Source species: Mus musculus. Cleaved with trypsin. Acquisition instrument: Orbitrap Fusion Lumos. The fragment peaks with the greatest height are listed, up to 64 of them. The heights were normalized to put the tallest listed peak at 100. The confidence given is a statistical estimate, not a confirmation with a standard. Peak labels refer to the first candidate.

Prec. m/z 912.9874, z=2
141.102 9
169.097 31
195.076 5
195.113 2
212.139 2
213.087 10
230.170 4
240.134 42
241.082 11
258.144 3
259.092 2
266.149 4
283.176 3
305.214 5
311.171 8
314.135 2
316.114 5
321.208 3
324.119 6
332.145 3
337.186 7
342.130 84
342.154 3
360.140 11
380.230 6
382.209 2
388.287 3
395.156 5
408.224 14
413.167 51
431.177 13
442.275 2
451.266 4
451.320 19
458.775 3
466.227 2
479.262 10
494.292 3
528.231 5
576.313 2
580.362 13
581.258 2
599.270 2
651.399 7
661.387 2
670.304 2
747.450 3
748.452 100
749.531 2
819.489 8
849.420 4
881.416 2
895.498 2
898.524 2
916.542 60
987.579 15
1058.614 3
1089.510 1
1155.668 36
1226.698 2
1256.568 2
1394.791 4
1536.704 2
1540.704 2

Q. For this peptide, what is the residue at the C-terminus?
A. Lysine (K).

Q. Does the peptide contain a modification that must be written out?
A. The answer is yes: acetylation on the N-terminus and a TMTpro tag on K16.

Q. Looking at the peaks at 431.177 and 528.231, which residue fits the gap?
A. The separation is 97.054, consistent with proline (P) at residue mass 97.053.

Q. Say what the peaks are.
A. y1 at 451.320, y2 at 580.362, y3 at 651.399, y4 at 748.452, y5 at 819.489, y6 at 916.542, y7 at 987.579, y8 at 1058.614, y9 at 1155.668, y10 at 1226.698, y12 at 1394.791, b2 at 259.092, b3 at 360.140, b4 at 431.177, b5 at 528.231, b6 at 599.270, b7 at 670.304, y6-18 at 898.524, b2-18 at 241.082, b3-18 at 342.130, b4-18 at 413.167, b6-18 at 581.258, a3 at 332.145, int. AP-28 at 141.102, int. AP at 169.097, int. APA at 240.134, int. PAP at 266.149, int. APAA at 311.171, int. PAAP at 337.186, int. PAAPA at 408.224, int. PAPAE at 466.227, int. PAAPAA at 479.262, cleaved tag at 305.214

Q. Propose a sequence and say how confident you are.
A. [Acetyl]-SETAPAAPAAPAPAEK[TMTpro] (very high)

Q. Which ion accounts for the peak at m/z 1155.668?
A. m/z 1155.668: y9, the last 9 residues (PAAPAPAEK), charge 1+.

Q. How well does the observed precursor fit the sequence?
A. Computed m/z 912.9868, giving +0.7 ppm error.

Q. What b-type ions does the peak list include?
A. b2, b3, b4, b5, b6 and b7.

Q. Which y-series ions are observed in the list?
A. y1, y2, y3, y4, y5, y6, y7, y8, y9, y10 and y12.